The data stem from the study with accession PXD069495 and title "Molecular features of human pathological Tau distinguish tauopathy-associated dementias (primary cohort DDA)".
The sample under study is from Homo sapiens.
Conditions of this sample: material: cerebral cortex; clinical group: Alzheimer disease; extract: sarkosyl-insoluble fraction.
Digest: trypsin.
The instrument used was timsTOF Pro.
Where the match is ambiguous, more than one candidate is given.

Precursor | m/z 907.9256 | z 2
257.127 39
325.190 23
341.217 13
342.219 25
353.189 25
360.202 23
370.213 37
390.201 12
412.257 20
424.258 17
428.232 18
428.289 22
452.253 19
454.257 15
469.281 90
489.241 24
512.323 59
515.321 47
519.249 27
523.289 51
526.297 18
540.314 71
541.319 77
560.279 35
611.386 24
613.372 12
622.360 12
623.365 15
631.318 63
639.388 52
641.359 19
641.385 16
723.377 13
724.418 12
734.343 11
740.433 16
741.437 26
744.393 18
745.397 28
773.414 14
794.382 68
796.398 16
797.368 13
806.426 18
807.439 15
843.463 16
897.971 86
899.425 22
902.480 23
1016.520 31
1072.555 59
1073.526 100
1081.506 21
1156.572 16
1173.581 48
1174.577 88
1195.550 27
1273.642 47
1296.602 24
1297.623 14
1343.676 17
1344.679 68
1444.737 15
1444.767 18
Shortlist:
  FLEETNC[Propionamide]LYAAEGQR (99%)
Modified residues: propionamide on C7
Molecular formula: C78H119N21O27S
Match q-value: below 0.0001
From protein: Cullin-4A (CUL4A, Q13619)
Residues: 235-249
Neutral mass: 1813.837 Da
Labelled peaks: 360.202 y3, 390.201 b3, 489.241 y4, 519.249 b4, 560.279 y5, 631.318 y6, 734.343 b6, 794.382 y7, 899.425 parent-NH3++, 1081.506 y9, 1195.550 y10, 1296.602 y11